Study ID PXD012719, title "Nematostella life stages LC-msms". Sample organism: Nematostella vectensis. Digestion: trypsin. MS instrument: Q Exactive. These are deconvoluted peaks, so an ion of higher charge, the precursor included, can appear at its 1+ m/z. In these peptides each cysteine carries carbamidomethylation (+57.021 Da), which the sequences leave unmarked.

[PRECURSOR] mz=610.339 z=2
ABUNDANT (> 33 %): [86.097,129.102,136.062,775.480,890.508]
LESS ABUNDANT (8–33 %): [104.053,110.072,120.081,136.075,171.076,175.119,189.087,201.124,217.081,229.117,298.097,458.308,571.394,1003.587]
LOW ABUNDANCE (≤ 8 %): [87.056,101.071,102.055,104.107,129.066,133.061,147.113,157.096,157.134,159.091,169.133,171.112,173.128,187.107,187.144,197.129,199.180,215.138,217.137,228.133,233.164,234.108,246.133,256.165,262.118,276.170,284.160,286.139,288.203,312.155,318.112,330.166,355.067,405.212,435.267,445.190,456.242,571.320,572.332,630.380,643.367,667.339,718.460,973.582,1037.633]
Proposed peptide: TDLDGFLGILR (99%)
Modifications: none | Cleavages seen: 8 of 10 | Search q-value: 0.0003 | Protein: alpha-1,6-mannosyl-glycoprotein 6-beta-N-acetylglucosaminyltransferase (NEMVEDRAFT_v1g201163, A7RRT3) | Protein positions: 189-199 | Order not fixed by the main ion series: T1-D2, G8-I9
What each peak is: 86.097 imm L/I, 890.508 y8+, 775.480 y7+, 217.081 b2+, 120.081 imm F, 175.119 y1+, 458.308 y4+, 189.087 a2+, 1003.587 y9+, 571.394 y5+, 201.124 int DL-CO, 229.117 int DL, 288.203 y2+, 718.460 y6+, 330.166 b3+, 312.155 b3-H2O+, 171.112 int LG, 286.139 int LDG, 445.190 b4+